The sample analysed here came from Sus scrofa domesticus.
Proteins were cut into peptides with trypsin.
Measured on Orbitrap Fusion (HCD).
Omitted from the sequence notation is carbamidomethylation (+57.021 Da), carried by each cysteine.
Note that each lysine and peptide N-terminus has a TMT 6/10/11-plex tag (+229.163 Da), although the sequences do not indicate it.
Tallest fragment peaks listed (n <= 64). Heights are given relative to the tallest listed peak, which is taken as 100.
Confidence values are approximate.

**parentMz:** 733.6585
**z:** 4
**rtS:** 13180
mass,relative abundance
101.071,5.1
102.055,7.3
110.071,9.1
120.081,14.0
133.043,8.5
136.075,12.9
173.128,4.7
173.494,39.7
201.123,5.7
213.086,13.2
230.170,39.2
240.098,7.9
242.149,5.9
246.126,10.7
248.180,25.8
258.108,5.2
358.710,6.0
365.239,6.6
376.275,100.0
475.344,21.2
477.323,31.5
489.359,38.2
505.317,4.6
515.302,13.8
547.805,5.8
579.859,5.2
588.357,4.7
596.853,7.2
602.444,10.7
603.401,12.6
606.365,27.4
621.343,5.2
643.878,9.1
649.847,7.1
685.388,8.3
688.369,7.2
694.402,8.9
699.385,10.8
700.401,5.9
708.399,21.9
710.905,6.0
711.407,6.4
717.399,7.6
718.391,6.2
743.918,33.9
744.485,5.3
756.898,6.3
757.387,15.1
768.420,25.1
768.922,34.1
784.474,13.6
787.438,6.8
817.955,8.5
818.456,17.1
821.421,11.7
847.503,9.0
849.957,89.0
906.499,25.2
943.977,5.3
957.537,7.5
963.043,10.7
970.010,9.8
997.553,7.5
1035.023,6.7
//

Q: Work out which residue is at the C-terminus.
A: The residue is lysine (K).

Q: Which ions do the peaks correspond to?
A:
- y1, 376.275
- y2, 477.323
- y3, 606.365
- y5, 847.503
- b3, 515.302
- b7^2+, 643.878
- b8^2+, 708.399
- b9^2+, 743.918
- b11^2+, 849.957
- b12^2+, 906.499
- b13^2+, 963.043
- y3-18, 588.357
- y4-17, 717.399
- y4-18^2+, 358.710
- int PD, 213.086
- int QE-18, 240.098
- int LQ, 242.149
- int QE, 258.108
- Imm-Q, 101.071
- Imm-E, 102.055
- Imm-C(cam), 133.043
- intact tag, 230.170

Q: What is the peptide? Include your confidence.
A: GLDWVKEEAPDILCLQETK (confident)

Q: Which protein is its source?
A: DNA-(apurinic or apyrimidinic site) endonuclease (APEX1, A0A8D0T387), residues 106 to 124.

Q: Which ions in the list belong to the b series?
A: b3, b7, b8, b9, b11, b12 and b13.

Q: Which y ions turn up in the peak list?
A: y1, y2, y3 and y5.

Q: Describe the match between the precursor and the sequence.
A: The theoretical m/z is 733.6581, which gives an error of +0.6 ppm.